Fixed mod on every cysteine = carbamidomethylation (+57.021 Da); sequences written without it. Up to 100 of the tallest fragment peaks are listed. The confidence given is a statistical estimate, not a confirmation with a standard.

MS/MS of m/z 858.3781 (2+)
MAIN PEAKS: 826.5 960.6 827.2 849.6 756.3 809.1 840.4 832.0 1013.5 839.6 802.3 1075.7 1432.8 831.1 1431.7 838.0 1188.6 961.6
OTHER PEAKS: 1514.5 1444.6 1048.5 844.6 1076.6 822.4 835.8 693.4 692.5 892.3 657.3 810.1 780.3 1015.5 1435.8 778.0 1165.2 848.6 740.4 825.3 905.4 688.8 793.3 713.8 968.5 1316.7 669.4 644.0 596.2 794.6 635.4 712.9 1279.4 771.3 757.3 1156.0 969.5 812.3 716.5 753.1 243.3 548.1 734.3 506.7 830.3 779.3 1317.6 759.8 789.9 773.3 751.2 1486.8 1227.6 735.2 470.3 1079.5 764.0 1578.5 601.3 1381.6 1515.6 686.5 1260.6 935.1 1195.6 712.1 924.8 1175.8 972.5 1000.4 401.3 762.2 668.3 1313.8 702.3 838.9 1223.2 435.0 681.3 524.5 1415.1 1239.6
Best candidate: HM[Oxidation]DQLDGYAFSYPR (prob. 0.99)
Modifications: oxidation on M2 | Formula: C76H106N20O24S | Explained intensity: 24% | From protein: PsbP C-terminal domain-containing protein (KP509_27G030500, A0A8T2RHN6) | Taxon: Ceratopteris richardii | Precursor neutral mass: 1714.742 Da | Order not shown by the fragments: G7-Y8, F10-Y12, P13-R14
Peak labels:
| m/z | ion |
|---|---|
| 669.4 | y5 |
| 740.4 | y6 |
| 756.3 | b6 |
| 757.3 | b6 M+1 |
| 789.9 | y13 2+ |
| 849.6 | precursor-H2O 2+ |
| 960.6 | y8 |
| 961.6 | y8 M+1 |
| 1075.7 | y9 |
| 1076.6 | y9 M+1 |
| 1188.6 | y10 |
| 1316.7 | y11 |
| 1317.6 | y11 M+1 |
| 1431.7 | y12 |
| 1432.8 | y12 M+1 |
| 1444.6 | b12 |

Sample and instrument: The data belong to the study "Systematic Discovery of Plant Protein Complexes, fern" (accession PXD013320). The analysed material came from Ceratopteris richardii. Sample details: run type: fraction series; material: frond extract; extract: native extract, size exclusion chromatography. The peptides come from proteins digested with trypsin. Recorded on Orbitrap Fusion. Fragment masses are of low resolution, good to about 0.5 m/z.